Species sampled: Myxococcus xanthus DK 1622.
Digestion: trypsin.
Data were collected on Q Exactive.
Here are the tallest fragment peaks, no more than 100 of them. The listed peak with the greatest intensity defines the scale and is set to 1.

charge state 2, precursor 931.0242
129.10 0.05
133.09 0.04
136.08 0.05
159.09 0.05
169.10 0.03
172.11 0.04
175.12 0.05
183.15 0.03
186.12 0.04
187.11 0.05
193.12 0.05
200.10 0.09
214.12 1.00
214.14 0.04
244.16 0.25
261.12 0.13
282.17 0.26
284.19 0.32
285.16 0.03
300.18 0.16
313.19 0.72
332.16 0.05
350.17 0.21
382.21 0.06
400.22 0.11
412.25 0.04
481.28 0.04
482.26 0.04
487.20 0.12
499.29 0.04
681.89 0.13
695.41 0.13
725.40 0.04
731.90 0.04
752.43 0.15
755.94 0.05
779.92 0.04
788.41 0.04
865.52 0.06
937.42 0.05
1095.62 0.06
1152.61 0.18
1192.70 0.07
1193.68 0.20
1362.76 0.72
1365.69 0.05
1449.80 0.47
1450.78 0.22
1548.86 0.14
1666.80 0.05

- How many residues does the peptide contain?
  It contains 19 residues.

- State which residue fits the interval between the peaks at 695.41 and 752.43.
  Gap 57.02: glycine (G), residue mass 57.02.

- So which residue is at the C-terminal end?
  Lysine [K].

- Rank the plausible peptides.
  VNVVSPLGTELGPSGPIPK - 0.99

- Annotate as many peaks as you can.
  244.16 [y2 +PK] | 695.41 [y7] | 752.43 [y8 +G] | 865.52 [y9 +L] | 1095.62 [y11 +TE] | 1152.61 [y12 +G] | 1362.76 [y14 +PL] | 681.89 [y14²⁺] | 1449.80 [y15 +S] | 725.40 [y15²⁺] | 1548.86 [y16 +V] | 214.12 [b2 +VN] | 313.19 [b3 +V] | 412.25 [b4 +V] | 499.29 [b5 +S] | 129.10 [y1-H2O] | 481.28 [b5-H2O] | 482.26 [b5-NH3] | 186.12 [a2] | 169.10 [internal-VS-H2O] | 187.11 [internal-VS] | 400.22 [internal-NVVS]